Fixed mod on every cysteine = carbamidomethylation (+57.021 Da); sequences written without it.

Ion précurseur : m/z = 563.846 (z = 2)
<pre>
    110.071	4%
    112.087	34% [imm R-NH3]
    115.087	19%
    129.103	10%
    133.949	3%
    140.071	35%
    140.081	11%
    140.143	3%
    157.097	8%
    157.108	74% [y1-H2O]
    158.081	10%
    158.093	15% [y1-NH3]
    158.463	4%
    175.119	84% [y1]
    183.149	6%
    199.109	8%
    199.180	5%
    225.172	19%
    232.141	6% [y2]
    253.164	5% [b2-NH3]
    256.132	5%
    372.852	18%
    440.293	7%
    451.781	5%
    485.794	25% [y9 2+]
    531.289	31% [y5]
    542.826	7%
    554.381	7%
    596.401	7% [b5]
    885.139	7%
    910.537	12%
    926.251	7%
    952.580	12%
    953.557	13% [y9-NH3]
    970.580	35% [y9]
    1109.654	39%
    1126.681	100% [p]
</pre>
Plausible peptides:
* RLLGRPTTGR (confident)
Modified residues: none | Chemical formula: C47H87N19O13 | Calculated mass: 1125.6731 Da | Protein's organism: Synechococcus sp.

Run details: The analysed material came from Synechococcus elongatus PCC 7942 = FACHB-805. Sample conditions: strain: PCC 7942; material: cells; genotype: sucrose export strain (CscB-SPS); extract: streptavidin-enriched biotinylated proteins; comparison: ManS-APEX2 bait versus parent strain without fusion. Enzymatic digestion was performed using trypsin. Instrument used: Q Exactive. Fragments with a clear isotope pattern were recalculated as singly charged ions.